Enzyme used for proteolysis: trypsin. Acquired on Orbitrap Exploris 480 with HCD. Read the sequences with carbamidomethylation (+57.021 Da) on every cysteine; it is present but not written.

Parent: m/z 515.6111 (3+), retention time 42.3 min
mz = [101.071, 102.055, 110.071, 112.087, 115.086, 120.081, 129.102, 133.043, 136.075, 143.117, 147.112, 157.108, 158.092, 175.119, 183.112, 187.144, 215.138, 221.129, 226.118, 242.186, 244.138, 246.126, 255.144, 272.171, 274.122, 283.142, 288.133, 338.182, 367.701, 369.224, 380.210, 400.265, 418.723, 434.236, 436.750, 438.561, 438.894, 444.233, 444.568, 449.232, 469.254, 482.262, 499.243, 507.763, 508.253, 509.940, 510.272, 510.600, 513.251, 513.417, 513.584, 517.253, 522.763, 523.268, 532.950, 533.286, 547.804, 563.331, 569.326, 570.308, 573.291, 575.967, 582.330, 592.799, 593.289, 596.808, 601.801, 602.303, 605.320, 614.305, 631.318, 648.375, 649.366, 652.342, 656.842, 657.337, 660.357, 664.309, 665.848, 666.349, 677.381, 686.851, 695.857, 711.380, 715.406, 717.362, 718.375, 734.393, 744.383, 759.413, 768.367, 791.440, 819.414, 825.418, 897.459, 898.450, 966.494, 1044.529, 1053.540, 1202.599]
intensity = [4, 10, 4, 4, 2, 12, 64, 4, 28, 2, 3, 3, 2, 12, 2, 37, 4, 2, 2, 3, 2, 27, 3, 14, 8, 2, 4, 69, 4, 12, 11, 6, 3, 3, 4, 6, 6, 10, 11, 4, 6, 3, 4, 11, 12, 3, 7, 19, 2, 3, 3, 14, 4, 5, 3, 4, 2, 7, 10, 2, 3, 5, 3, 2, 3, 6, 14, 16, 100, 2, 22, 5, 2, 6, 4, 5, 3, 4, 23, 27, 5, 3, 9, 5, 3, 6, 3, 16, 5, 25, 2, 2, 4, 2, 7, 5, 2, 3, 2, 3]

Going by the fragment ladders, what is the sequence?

The precursor is at m/z 515.6111, its charge is 3+, and its neutral mass is 1543.811 Da.

Starting from water plus a proton (19.018), the y series reads from the C-terminus:
y1 175.119: +156.101 = R
y2 272.171: +97.052 = P
y3 400.265: +128.094 = K
y4 563.331: +163.066 = Y
y5 677.381: +114.050 = N
y6 734.393: +57.012 = G
y7 897.459: +163.066 = Y
y8 1044.529: +147.070 = F
y10 1202.599: +158.070 = a gap, perhaps A + S, or G + T
From the final y ion to the full peptide (MH+): 342.22 = a gap, not read here

b series, read from the N-terminus, starting from a proton (1.007):
b2 215.138: +214.131 = a gap, perhaps L/I + T
b? 648.375: +433.237 = a gap, not read here

b 215.138 plus y 1202.599 differs from the neutral mass plus two protons by 128.09 = K

Reading, N- to C-terminus: [214.131 Da]K[158.070 Da]FYGNYKPR (unresolved stretches are given as masses).

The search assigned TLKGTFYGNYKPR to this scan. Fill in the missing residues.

The gap of 214.131 is TL, calculated 214.132.
The gap of 158.070 is GT, calculated 158.069.
The peptide's calculated mass is 1543.815 Da.

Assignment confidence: 99%
Ions assigned: 187.144 = a2 | 136.075 = imm. Y | 666.349 = y11++ isotope | 665.848 = y11++ | 734.393 = y6 | 602.303 = y10++ isotope | 272.171 = y2 | 601.801 = y10++ | 120.081 = imm. F | 175.119 = y1 | 444.568 = y11+++ isotope | 444.233 = y11+++ | 897.459 = y7 | 563.331 = y4 | 400.265 = y3 | 717.362 = y6-NH3 | 657.337 = y11-NH3++ | 523.268 = y8++ isotope | 677.381 = y5 | 648.375 = b6 | 449.232 = y7++ | 215.138 = b2 | 522.763 = y8++ | 112.087 = imm. R-NH3 | 367.701 = y6++ | 656.842 = y11-H2O++ | 1044.529 = y8 | 157.108 = y1-H2O | 573.291 = b10++ | 509.940 = precursor-NH3+++ | 434.236 = int(KGTF) | 1202.599 = y10 | 593.289 = y10-NH3++ | 255.144 = y2-NH3 | 592.799 = y10-H2O++ | 158.092 = y1-NH3